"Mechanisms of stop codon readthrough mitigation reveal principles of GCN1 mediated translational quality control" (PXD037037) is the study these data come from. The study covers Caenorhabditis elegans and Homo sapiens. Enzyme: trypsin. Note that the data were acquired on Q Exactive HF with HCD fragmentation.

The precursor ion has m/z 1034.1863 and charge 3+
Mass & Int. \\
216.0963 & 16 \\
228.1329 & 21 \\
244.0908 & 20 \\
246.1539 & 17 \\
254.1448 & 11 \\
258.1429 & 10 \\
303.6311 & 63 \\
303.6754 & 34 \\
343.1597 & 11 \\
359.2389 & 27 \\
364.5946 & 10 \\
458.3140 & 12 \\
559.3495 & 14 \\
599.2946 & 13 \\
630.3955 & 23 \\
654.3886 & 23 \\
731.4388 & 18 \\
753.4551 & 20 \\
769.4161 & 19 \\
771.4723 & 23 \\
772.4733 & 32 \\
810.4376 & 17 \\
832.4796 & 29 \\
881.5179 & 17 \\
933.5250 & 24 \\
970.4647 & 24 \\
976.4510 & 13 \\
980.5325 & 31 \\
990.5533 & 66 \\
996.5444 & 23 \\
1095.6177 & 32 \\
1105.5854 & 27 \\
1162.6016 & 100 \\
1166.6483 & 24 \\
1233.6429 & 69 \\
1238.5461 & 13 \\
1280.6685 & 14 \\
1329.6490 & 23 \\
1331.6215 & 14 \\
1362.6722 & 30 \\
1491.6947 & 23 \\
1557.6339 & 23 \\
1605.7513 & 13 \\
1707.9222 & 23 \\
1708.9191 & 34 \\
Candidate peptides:
#1 NIGAK(+57.02)LVQDVANNTNEEAGDGTTTATVLAR: 0.70
#2 anything else: 0.30
Fragment assignments:
| m/z | ion |
|---|---|
| 246.1539 | y2+ |
| 359.2389 | y3+ |
| 458.3140 | y4+ |
| 559.3495 | y5+ |
| 630.3955 | y6+ |
| 731.4388 | y7+ |
| 832.4796 | y8+ |
| 933.5250 | y9+ |
| 990.5533 | y10+ |
| 1105.5854 | y11+ |
| 1162.6016 | y12+ |
| 1233.6429 | y13+ |
| 1362.6722 | y14+ |
| 1605.7513 | y16+ |
| 228.1329 | b2+ |
| 654.3886 | b6+ |
| 753.4551 | b7+ |
| 881.5179 | b8+ |
| 996.5444 | b9+ |
| 1095.6177 | b10+ |
| 1166.6483 | b11+ |
| 216.0963 | internal-NT |
| 244.0908 | internal-QD |
| 343.1597 | internal-VQD |